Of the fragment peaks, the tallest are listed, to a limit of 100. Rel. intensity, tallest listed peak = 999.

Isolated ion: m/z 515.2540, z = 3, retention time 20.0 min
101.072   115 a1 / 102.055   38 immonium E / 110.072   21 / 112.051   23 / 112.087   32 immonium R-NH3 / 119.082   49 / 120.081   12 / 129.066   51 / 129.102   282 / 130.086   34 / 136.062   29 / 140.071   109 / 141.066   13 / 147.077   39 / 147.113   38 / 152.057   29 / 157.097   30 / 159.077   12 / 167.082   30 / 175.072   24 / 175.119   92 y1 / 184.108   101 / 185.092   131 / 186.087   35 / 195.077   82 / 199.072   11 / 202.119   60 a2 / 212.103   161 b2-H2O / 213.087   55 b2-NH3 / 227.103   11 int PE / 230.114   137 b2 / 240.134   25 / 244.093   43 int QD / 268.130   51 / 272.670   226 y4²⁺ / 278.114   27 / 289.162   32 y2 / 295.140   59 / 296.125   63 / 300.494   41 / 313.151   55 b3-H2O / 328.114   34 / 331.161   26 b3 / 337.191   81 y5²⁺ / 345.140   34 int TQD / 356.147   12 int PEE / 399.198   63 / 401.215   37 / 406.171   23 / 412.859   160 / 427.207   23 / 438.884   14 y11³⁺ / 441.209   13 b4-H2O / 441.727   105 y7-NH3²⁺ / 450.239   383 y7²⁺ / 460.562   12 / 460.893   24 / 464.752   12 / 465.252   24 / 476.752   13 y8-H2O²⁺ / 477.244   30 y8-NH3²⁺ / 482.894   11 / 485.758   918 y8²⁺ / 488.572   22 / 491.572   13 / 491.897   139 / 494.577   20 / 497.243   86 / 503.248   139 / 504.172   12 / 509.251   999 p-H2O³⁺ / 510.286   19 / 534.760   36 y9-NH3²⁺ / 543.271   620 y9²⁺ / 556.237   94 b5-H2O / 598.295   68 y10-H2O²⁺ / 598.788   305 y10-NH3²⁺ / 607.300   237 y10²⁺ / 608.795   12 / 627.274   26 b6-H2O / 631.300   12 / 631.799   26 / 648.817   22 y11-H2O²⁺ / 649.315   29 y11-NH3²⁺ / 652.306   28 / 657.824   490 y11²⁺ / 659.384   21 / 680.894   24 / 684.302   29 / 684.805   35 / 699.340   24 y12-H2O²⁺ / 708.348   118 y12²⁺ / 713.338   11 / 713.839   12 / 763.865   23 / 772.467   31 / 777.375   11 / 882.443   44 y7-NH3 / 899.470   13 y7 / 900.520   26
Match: QTTQDAPEEVRNR - 0.99
PTMs: none
Formula: C61H102N22O25
Calculated mass: 1542.7386 Da
Intensity explained: 69%
Cleavages seen: 10 of 12
Source protein: Spliceosome-associated protein CWC15 homolog (CWC15, Q9P013)
Observed mass: 1542.740 Da

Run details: The sample comes from Homo sapiens. Experimental condition: strain: K562; material: nuclear fraction; extract: total protein; method: nanoLC-MS/MS Q Exactive Plus, data-dependent. Proteins were subjected to digestion with trypsin. Acquired with HCD fragmentation.